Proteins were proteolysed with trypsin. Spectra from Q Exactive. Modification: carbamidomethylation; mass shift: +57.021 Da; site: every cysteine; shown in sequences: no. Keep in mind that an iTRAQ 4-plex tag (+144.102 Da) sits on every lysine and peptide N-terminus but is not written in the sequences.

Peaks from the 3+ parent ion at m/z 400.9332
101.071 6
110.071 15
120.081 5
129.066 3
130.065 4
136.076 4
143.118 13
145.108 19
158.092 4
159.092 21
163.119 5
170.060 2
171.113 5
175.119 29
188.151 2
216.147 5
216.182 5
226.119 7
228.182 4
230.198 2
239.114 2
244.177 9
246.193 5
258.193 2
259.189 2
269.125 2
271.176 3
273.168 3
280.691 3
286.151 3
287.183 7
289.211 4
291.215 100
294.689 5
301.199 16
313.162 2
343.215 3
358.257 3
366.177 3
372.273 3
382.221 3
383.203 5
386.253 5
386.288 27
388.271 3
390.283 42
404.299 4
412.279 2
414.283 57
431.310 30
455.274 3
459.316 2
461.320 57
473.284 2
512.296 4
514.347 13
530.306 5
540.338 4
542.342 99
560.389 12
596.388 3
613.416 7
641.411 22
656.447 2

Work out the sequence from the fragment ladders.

Precursor m/z 400.9332, charge 3+, neutral mass 1199.778 Da.

y series | from C-terminus | start H2O + H+ (19.018):
y1 291.215: +272.197 = K(+144.10)
y2 390.283: +99.068 = V
y3 461.320: +71.037 = A
y4 560.389: +99.069 = V
The gap from the last y ion to the whole peptide (MH+) is 640.40, which corresponds to residues not identified by this step

Take a proton (1.007) as the start and read the b series from the N-terminus:
b1 244.177: +243.170 = V with the terminal +144.10
b2 301.199: +57.022 = G
b3 414.283: +113.084 = L/I
b4 542.342: +128.059 = Q
b5 641.411: +99.069 = V

Answer: the peptide is VGLQVVAVK, with calculated mass 1199.785 Da. These steps cannot tell L from I.

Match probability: 99%
Labelled peaks: 291.215 -> y1, 390.283 -> y2, 461.320 -> y3, 560.389 -> y4, 244.177 -> b1, 301.199 -> b2, 414.283 -> b3, 542.342 -> b4, 641.411 -> b5, 372.273 -> y2-18, 216.182 -> a1, 386.288 -> a3, 514.347 -> a4, 613.416 -> a5, 143.118 -> internal GL-28, 171.113 -> internal GL, 101.071 -> imm Q, 145.108 -> whole tag